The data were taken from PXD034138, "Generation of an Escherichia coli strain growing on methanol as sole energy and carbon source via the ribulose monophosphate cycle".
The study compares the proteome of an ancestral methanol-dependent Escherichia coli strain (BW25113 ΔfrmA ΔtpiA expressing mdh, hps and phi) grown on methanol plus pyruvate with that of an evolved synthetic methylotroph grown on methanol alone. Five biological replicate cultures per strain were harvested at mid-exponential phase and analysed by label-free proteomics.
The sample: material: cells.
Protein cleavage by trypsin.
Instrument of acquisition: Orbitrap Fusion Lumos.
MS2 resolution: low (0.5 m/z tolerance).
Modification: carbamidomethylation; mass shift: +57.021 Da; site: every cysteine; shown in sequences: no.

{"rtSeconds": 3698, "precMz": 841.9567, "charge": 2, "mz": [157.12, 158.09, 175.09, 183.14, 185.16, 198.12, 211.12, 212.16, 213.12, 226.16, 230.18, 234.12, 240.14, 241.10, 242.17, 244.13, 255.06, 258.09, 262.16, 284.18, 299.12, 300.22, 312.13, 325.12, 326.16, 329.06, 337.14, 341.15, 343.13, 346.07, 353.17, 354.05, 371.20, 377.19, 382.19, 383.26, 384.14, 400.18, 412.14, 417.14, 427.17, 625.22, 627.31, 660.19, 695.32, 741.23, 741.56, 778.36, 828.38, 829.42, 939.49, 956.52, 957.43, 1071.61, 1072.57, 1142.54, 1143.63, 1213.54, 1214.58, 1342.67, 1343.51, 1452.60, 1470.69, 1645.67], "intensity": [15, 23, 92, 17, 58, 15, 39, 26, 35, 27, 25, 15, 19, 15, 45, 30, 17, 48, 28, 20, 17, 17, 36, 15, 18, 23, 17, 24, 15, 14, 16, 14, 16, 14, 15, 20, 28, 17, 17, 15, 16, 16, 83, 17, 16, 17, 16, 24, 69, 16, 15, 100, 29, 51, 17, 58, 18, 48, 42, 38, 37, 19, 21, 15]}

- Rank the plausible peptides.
  VLQEAADKSNPLIER (prob. 0.99)

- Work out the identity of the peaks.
  157.12 (y1-H2O) | 158.09 (y1-NH3) | 175.09 (y1) | 185.16 (a2) | 213.12 (b2) | 341.15 (b3) | 400.18 (y3-NH3) | 417.14 (y3) | 627.31 (y5) | 741.23 (y6) | 828.38 (y7) | 829.42 (y7+i) | 939.49 (y8-NH3) | 956.52 (y8) | 957.43 (y8+i) | 1071.61 (y9) | 1072.57 (y9+i) | 1142.54 (y10) | 1143.63 (y10+i) | 1213.54 (y11) | 1214.58 (y11+i) | 1342.67 (y12) | 1343.51 (y12+i) | 1452.60 (y13-H2O) | 1470.69 (y13)

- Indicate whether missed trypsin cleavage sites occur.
  Count: 1. Location: after K8.

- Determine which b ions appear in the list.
  b2 and b3.

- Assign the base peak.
  That peak, m/z 956.52, is y8: the last 8 residues (KSNPLIER), charge 1+.